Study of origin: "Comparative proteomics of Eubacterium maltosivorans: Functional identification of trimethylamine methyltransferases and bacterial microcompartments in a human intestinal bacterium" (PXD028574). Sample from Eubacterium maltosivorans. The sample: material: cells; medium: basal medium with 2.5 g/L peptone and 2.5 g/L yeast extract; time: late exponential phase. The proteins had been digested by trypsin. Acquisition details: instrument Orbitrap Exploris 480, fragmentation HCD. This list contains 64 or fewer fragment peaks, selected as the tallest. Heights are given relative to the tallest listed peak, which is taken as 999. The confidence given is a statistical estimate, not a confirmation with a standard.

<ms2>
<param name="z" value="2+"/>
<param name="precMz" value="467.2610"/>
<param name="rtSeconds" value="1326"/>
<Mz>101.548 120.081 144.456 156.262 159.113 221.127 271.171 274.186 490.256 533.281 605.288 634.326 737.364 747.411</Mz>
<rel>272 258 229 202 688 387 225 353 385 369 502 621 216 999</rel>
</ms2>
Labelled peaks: y4 at 533.281, y5 +T at 634.326, y6 +I at 747.411, a2 at 159.113
Call: SVITAWTR
Confidence: fairly confident, 90%
Modifications: none
Chemical formula: C42H68N12O12
Calculated mass: 932.5080 Da
Precursor mass error: -0.6 ppm
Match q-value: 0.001
Protein match: Alpha-amylase (CPZ25_000135, A0A4P9C3J9)
Protein positions: 133-140
Species: Eubacterium maltosivorans
Measured neutral mass: 932.507 Da
Residues the ladder does not order: S1-V2, A5-R8